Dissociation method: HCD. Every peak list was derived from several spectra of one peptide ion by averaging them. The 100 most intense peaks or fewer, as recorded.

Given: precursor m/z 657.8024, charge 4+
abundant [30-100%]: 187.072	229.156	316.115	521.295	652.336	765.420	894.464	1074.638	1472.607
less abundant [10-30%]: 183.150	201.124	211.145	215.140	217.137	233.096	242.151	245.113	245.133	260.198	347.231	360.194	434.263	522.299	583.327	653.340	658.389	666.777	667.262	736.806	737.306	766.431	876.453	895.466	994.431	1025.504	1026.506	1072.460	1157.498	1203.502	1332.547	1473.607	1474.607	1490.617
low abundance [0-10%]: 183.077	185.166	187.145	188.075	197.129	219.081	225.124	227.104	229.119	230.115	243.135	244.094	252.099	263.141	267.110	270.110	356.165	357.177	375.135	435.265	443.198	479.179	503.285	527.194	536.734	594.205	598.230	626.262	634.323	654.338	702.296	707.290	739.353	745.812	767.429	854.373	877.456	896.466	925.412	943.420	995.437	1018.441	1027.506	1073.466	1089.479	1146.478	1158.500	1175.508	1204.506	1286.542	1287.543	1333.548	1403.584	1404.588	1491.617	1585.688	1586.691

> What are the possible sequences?
DAEYDLVHEMEASLMELMSSSLK
Match probability: 99%
Alternatives: none close

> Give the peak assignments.
260.198 [y2 +LK]; 347.231 [y3 +S]; 434.263 [y4 +S]; 521.295 [y5 +S]; 652.336 [y6 +M]; 765.420 [y7 +L]; 894.464 [y8 +E]; 1025.504 [y9 +M]; 187.072 [b2 +DA]; 316.115 [b3 +E]; 479.179 [b4 +Y]; 594.205 [b5 +D]; 707.290 [b6 +L]; 943.420 [b8 +VH]; 1072.460 [b9 +E]; 536.734 [b9²⁺]; 1203.502 [b10 +M]; 1332.547 [b11 +E]; 666.777 [b11²⁺]; 1403.584 [b12 +A]; 702.296 [b12²⁺]; 1490.617 [b13 +S]; 745.812 [b13²⁺]; 503.285 [y5-H2O]; 634.323 [y6-H2O]; 876.453 [y8-H2O]; 925.412 [b8-H2O]; 1472.607 [b13-H2O]; 736.806 [b13-H2O²⁺]; 1585.688 [b14-H2O]; 1175.508 [a10]; 201.124 [int(SL)]; 215.140 [int(EL-CO)]; 217.137 [int(LM-CO)]; 219.081 [int(MS)]; 225.124 [int(EL-H2O)]; 229.119 [int(DL)]; 243.135 [int(EL)]; 245.133 [int(LM)]; 267.110 [int(HE)]; 527.194 [int(HEME)]; 188.075 [b2 M+1]; 435.265 [y4 M+1]; 522.299 [y5 M+1]; 653.340 [y6 M+1]; 654.338 [y6 M+2]; 737.306 [b13-H2O²⁺ M+1]; 766.431 [y7 M+1]; 767.429 [y7 M+2]; 877.456 [y8-H2O M+1]; 895.466 [y8 M+1]; 896.466 [y8 M+2]; 1026.506 [y9 M+1]; 1027.506 [y9 M+2]; 1073.466 [b9 M+1]; 1204.506 [b10 M+1]; 1333.548 [b11 M+1]; 1404.588 [b12 M+1]; 1473.607 [b13-H2O M+1]; 1474.607 [b13-H2O M+2]; 1491.617 [b13 M+1]; 1586.691 [b14-H2O M+1]